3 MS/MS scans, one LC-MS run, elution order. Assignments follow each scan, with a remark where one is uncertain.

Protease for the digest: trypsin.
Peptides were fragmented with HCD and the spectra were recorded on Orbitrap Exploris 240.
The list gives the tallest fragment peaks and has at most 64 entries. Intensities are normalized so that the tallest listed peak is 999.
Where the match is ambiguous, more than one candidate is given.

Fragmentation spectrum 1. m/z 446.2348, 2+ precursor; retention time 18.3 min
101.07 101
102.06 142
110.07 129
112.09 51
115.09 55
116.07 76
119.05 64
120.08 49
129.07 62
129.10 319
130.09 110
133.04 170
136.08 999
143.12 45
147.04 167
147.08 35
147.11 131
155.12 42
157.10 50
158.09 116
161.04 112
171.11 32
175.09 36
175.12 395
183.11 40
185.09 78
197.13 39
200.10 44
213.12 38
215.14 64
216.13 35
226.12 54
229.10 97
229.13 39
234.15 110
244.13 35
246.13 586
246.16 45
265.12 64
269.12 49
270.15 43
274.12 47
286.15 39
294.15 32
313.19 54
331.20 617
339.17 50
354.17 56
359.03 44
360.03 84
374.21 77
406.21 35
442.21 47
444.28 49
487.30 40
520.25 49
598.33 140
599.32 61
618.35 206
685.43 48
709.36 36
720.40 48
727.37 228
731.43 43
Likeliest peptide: C[Carbamidomethyl]ISSLPSK (prob. 0.99)
Modified residues: carbamidomethylation on C1; Precursor error: +2.1 ppm; Cleavage: one end was not made by the enzyme; Stretches of unproven order: none
Labelled peaks: 331.20 = y3, 246.13 = a2, 129.10 = y1-18, 618.35 = y6, 133.04 = a1, 147.11 = y1, 234.15 = y2, 130.09 = y1-17, 313.19 = y3-18, 444.28 = y4, 274.12 = b2, 731.43 = y7, 216.13 = y2-18

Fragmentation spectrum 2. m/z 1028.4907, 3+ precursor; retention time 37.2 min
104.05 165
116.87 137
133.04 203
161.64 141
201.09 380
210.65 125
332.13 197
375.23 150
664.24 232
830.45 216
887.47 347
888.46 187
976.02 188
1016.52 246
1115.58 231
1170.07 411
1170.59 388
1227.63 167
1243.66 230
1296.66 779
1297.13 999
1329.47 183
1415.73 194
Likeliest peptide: EAMC[Carbamidomethyl]PGVSGEDSSLLLATQVEGQATNLQR and a sodium ion in place of a proton (+21.982 Da), position not fixed by the fragments (prob. 0.40)
Labelled peaks: 1296.66 = y25^2+, 1170.07 = y22^2+, 201.09 = b2, 887.47 = y8, 1016.52 = y9, 1115.58 = y10, 1243.66 = y11, 830.45 = y7, 133.04 = Imm-C(cam), 332.13 = b3, 1415.73 = y13, 1329.47 = b13, 104.05 = Imm-M

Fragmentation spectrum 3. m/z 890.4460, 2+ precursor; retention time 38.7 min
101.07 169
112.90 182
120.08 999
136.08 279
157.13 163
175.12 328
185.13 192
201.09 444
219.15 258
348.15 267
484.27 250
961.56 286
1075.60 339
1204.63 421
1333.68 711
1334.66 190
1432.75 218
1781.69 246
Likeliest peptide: EAFVEENAFNVEILR (prob. 0.99)
Modified residues: none; Precursor error: -3.6 ppm; Cleavage: one end was not made by the enzyme; Stretches of unproven order: E1-A2, A8-L14
Labelled peaks: 120.08 = Imm-F, 1333.68 = y11, 201.09 = b2, 1204.63 = y10, 1075.60 = y9, 175.12 = y1, 961.56 = y8, 348.15 = b3, 1432.75 = y12